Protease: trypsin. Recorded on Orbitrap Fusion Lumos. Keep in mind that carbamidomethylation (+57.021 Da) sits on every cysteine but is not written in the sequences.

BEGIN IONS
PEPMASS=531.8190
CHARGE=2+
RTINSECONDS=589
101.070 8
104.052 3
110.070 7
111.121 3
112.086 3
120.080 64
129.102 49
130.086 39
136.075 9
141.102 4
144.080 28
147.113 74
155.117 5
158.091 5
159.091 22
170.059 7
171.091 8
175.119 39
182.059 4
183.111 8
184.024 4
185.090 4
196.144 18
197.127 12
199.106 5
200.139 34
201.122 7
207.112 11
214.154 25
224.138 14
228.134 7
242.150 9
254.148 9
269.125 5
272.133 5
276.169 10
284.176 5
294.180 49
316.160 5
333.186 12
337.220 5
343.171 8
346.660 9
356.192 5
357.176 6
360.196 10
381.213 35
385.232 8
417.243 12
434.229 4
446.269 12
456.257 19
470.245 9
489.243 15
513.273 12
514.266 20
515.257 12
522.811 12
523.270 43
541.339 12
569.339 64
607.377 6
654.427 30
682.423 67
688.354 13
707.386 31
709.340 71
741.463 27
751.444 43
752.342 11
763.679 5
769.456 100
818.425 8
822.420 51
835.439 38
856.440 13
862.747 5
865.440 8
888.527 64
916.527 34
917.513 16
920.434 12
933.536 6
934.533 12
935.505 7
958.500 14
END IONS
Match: RDALLLSFK
Est. probability: 99%
Other possibilities: none close
Error: +0.1 ppm; Explained intensity: 50%; Backbone bonds with an ion: 7 of 8; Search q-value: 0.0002; Order taken from the database: R1-D2
Assigned peaks: 769.456 [b7], 147.113 [y1], 682.423 [b6], 120.080 [imm F], 569.339 [b5], 888.527 [a8], 129.102 [y1-H2O], 294.180 [y2], 751.444 [b7-H2O], 130.086 [y1-NH3], 381.213 [y3], 916.527 [b8], 654.427 [a6], 741.463 [a7], 456.257 [b4], 522.811 [parent-H2O(2+)], 276.169 [b5-H2O(2+)], 183.111 [int LS-H2O], 385.232 [b7(2+)], 343.171 [b3], 201.122 [int LS], 607.377 [y5], 272.133 [b2], 112.086 [imm R-NH3]